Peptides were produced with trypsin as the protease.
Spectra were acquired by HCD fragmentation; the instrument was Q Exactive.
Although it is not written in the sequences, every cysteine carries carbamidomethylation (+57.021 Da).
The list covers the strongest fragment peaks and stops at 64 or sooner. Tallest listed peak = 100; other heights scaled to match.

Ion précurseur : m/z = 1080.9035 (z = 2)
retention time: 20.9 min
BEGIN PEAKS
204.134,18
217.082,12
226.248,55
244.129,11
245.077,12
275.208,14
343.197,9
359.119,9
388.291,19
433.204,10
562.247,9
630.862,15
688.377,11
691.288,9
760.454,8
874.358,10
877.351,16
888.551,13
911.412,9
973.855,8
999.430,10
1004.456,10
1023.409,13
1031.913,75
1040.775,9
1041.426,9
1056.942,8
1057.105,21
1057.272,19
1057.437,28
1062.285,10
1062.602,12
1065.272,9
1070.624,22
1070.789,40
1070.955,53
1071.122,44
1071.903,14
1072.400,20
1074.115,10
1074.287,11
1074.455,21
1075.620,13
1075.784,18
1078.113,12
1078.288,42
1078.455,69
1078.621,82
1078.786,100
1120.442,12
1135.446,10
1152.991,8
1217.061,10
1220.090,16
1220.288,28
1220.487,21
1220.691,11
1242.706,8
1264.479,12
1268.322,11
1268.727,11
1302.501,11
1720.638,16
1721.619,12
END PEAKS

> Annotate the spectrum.
204.134: y2, 433.204: y4, 562.247: y5, 691.288: y6, 877.351: y8, 1135.446: y10, 1264.479: y11, 973.855: y16^2, 343.197: b3, 1720.638: y15-H3PO4, 1057.437: b9-H3PO4, 1031.913: prec-H3PO4^2, 1071.903: prec-H2O^2, 359.119: internal END, 1072.400: prec-H2O^2 M+1

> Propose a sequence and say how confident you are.
VDKS[Phospho]EEEEEEGEEENDGK
Confidence: firm, 99%

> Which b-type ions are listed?
b3.

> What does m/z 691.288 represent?
m/z 691.288 is labelled y6, which refers to the last 6 residues (EENDGK), charge 1+.

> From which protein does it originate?
Probable ATP-dependent DNA helicase CHR12 (CHR12, F4J9M5), residues 1050 to 1067; number of other genes with the same peptide: 3.